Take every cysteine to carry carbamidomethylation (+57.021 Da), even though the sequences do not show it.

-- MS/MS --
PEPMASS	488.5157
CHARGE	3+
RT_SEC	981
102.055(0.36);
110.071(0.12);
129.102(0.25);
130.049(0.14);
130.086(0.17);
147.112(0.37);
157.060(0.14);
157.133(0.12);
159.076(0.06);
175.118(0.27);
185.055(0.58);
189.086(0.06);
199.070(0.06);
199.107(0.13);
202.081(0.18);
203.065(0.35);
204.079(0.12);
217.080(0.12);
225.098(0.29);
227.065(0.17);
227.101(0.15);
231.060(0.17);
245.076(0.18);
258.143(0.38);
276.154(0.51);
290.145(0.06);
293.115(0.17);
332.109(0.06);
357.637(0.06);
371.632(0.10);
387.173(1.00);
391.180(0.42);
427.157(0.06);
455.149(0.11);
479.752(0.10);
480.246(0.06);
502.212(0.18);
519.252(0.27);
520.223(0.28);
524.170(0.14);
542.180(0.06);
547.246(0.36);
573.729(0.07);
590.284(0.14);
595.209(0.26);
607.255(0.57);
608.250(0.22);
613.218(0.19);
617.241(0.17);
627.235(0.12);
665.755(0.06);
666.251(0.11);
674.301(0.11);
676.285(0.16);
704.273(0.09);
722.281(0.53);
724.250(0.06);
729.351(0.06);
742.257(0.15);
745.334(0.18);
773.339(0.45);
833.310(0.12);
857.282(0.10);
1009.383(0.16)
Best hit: DDSHSAEDSEDEK
ID confidence: 99%
PTMs: none
Share of listed intensity explained: 59%
Protein match: Nuclear ubiquitous casein and cyclin-dependent kinase substrate 1 (NUCKS1, Q9H1E3)
Location: 71-83
What each peak is: Imm-E (102.055) | Imm-H (110.071) | y1-H2O (129.102) | y1-NH3 (130.086) | y1 (147.112) | int(SA) (159.076) | int(SE-CO) (189.086) | int(SE-H2O) (199.070) | a2 (203.065) | int(SE) (217.080) | int(SH) (225.098) | int(ED-H2O) (227.065) | b2 (231.060) | int(ED) (245.076) | y2-H2O (258.143) | y2 (276.154) | int(EDS) (332.109) | b7 2+ (371.632) | y3 (391.180) | a4 (427.157) | b4 (455.149) | y4-H2O (502.212) | y4 (520.223) | b5-H2O (524.170) | b5 (542.180) | y10 2+ (573.729) | b6-H2O (595.209) | y5 (607.255) | b6 (613.218) | y11 2+ (617.241) | y12-H2O 2+ (665.755) | y12-NH3 2+ (666.251) | y6-H2O (704.273) | y6 (722.281) | b7-H2O (724.250) | b7 (742.257) | y7-H2O (833.310) | b8 (857.282) | y9 (1009.383)

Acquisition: The sample was taken from Homo sapiens. Sample details: material: colorectal tissue, microdissected cells (FFPE); clinical group: cancer. Digest: trypsin. The method of fragmentation was HCD.